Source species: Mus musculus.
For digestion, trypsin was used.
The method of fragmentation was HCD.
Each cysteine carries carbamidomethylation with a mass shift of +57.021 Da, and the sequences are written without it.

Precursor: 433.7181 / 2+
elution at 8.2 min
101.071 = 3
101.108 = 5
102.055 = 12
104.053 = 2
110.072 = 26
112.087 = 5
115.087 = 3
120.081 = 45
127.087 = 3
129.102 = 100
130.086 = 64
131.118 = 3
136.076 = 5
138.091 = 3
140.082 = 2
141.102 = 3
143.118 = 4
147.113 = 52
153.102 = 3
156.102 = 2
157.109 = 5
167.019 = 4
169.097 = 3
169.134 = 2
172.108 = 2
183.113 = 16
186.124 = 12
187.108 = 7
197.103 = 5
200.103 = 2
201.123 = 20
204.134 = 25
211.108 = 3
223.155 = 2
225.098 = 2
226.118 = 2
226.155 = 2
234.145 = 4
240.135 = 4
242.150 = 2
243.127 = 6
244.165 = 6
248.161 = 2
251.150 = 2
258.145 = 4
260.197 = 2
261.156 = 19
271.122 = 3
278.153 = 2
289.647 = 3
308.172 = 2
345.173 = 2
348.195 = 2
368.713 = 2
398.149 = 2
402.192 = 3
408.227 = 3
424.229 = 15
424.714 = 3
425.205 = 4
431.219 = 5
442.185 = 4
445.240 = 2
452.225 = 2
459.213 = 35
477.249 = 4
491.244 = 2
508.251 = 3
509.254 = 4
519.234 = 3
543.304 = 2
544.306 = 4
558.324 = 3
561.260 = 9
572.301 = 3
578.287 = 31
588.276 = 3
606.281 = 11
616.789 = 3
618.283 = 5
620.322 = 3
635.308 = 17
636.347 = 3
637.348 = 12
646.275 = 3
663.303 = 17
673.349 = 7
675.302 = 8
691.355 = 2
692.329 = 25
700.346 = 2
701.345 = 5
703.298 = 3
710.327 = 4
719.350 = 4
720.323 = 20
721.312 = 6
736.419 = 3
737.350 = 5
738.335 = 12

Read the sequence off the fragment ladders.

Precursor neutral mass is 865.422 Da (m/z 433.7181, charge state 2+).

Series: y; read from: C-terminus; start: water plus a proton (19.018):
y1 147.113: +128.095 = K
y2 204.134: +57.021 = G
y3 261.156: +57.022 = G
y4 408.227: +147.071 = F
y? 710.327: +302.100 = an unresolved gap
Whole peptide (MH+) minus the last y ion: 156.10 = R

Starting from a proton (1.007), the b series reads from the N-terminus:
b? 345.173: +344.166 = an unresolved gap
b? 402.192: +57.019 = G
b? 459.213: +57.021 = G
b? 606.281: +147.068 = F
b? 663.303: +57.022 = G
b? 720.323: +57.020 = G
Remainder from the last b ion to MH+ minus water: 128.10 = K

From b 345.173, y 710.327 and the neutral mass: 188.06 = maybe G + M, or S + T; order not shown

That gives R[188.06 Da]GGFGGK; these steps do not settle the rest.

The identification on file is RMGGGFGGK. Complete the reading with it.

The gap of 188.06 is MG, calculated 188.062.
Its calculated mass is 865.423 Da, and the precursor gives 865.422.

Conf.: almost certain
Peak labels:
y1 +K	147.11
y2 +G	204.13
y3 +G	261.16
y4 +F	408.23
y8	710.33
b3 +RMG	345.17
b4 +G	402.19
b5 +G	459.21
b6 +F	606.28
b7 +G	663.30
b8 +G	720.32
y1-18	129.10
y1-17	130.09
y2-18	186.12
y2-17	187.11
b2-17	271.12
b5-17	442.19
b6-18	588.28
b7-17	646.28
b8-17	703.30
a5	431.22
a6	578.29
a7	635.31
a8	692.33
prec-18^2+	424.71
prec-17^2+	425.21
K immonium	101.11
M immonium	104.05
R-17 immonium	112.09
F immonium	120.08